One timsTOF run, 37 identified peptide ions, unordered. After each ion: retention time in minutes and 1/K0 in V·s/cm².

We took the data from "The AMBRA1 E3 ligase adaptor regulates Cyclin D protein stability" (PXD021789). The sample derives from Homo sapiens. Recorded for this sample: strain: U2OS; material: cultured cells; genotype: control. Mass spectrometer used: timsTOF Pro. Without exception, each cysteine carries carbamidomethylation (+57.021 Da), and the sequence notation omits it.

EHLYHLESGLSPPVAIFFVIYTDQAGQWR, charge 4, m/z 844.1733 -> 1/K0 1.088, RT 40.4 min
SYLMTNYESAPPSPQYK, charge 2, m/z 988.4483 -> 1/K0 1.173, RT 18.7 min
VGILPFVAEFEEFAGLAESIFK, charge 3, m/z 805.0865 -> 1/K0 1.044, RT 47.2 min
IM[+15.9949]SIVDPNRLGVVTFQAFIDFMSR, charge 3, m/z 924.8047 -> 1/K0 1.028, RT 44.1 min
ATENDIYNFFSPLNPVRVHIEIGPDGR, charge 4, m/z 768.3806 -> 1/K0 0.964, RT 32.8 min
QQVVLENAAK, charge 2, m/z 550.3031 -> 1/K0 0.904, RT 8.6 min
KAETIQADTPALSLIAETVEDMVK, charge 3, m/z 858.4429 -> 1/K0 1.004, RT 41.0 min
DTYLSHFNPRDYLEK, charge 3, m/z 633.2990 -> 1/K0 0.881, RT 22.5 min
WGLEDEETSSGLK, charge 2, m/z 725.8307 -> 1/K0 1.003, RT 17.7 min
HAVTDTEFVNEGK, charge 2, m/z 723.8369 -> 1/K0 0.990, RT 10.0 min
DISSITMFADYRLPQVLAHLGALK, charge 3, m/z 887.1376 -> 1/K0 1.109, RT 38.9 min
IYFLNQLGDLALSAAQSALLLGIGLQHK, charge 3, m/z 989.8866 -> 1/K0 1.196, RT 47.0 min
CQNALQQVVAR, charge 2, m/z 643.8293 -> 1/K0 0.940, RT 14.0 min
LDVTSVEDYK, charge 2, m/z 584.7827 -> 1/K0 0.905, RT 16.3 min
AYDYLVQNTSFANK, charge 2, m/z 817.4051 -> 1/K0 1.063, RT 19.3 min
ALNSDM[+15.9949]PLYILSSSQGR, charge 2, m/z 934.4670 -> 1/K0 1.151, RT 23.1 min
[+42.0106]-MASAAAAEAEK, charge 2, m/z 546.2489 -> 1/K0 0.884, RT 18.4 min
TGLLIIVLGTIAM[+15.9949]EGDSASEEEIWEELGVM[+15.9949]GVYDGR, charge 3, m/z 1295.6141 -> 1/K0 1.188, RT 47.5 min
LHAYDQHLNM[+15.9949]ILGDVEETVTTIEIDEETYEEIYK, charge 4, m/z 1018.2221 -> 1/K0 0.992, RT 42.7 min
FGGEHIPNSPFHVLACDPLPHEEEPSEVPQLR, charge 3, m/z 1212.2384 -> 1/K0 1.120, RT 25.5 min
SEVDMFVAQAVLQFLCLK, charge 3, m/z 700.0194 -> 1/K0 0.957, RT 47.0 min
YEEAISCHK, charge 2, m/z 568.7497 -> 1/K0 0.878, RT 3.3 min
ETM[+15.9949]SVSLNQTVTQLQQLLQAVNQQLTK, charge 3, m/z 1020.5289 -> 1/K0 1.074, RT 44.7 min
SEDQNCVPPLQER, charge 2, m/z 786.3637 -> 1/K0 1.016, RT 11.4 min
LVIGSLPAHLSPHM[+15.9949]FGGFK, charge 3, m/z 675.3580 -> 1/K0 0.954, RT 27.2 min
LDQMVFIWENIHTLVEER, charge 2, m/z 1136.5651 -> 1/K0 1.253, RT 38.1 min
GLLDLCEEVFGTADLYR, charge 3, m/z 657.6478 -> 1/K0 0.950, RT 34.9 min
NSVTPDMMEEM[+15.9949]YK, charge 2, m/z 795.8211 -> 1/K0 1.043, RT 15.8 min
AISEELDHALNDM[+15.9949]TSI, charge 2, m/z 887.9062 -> 1/K0 1.102, RT 22.3 min
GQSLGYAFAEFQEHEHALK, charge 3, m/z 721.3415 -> 1/K0 0.961, RT 22.8 min
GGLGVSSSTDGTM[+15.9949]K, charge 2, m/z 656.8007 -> 1/K0 0.964, RT 6.3 min
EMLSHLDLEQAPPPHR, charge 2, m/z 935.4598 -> 1/K0 1.186, RT 14.2 min
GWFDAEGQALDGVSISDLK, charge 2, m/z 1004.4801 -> 1/K0 1.214, RT 29.8 min
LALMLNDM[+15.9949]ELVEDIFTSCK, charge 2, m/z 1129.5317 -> 1/K0 1.254, RT 36.8 min
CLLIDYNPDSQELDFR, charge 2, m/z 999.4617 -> 1/K0 1.178, RT 26.9 min
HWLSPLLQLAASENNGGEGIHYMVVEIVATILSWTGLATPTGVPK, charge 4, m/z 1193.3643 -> 1/K0 1.091, RT 47.2 min
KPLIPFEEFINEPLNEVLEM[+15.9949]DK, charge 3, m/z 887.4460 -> 1/K0 0.989, RT 36.5 min